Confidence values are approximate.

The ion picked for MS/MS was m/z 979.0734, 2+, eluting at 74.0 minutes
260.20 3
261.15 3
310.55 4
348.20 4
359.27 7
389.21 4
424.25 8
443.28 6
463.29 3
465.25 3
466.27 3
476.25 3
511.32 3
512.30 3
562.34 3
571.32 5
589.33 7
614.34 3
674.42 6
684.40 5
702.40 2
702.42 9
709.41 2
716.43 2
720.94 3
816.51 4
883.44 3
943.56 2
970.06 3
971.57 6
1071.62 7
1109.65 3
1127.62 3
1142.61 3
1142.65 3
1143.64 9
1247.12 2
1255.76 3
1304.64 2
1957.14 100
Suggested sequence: LFTVGAILATPQEKEVLK
Confidence: fairly confident
PTMs: none | Chemical formula: C91H153N21O26 | Calculated monoisotopic mass: 1956.1296 Da | Backbone bonds with an ion: 6 of 17 | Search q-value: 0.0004 | Source protein: Corrinoid adenosyltransferase (BKM63_01070, A0A1J7CW48) | Position in protein: 64-81 | Neutral mass: 1956.132 Da
Labelled peaks:
260.20 3 y2
261.15 3 n/a
310.55 4 n/a
348.20 4 n/a
359.27 7 y3
389.21 4 n/a
424.25 8 n/a
443.28 6 n/a
463.29 3 n/a
465.25 3 n/a
466.27 3 n/a
476.25 3 n/a
511.32 3 n/a
512.30 3 n/a
562.34 3 n/a
571.32 5 b6-18
589.33 7 b6
614.34 3 n/a
674.42 6 a7
684.40 5 b7-18
702.40 2 n/a
702.42 9 b7
709.41 2 n/a
716.43 2 n/a
720.94 3 n/a
816.51 4 n/a
883.44 3 n/a
943.56 2 n/a
970.06 3 parent-18^2+
971.57 6 n/a
1071.62 7 y9
1109.65 3 n/a
1127.62 3 n/a
1142.61 3 n/a
1142.65 3 y10
1143.64 9 n/a
1247.12 2 n/a
1255.76 3 n/a
1304.64 2 n/a
1957.14 100 parent

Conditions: This sample is of Flavobacterium johnsoniae origin. Conditions of this sample: medium: CYE medium. Protein digestion was performed with trypsin. These spectra were measured on timsTOF Pro.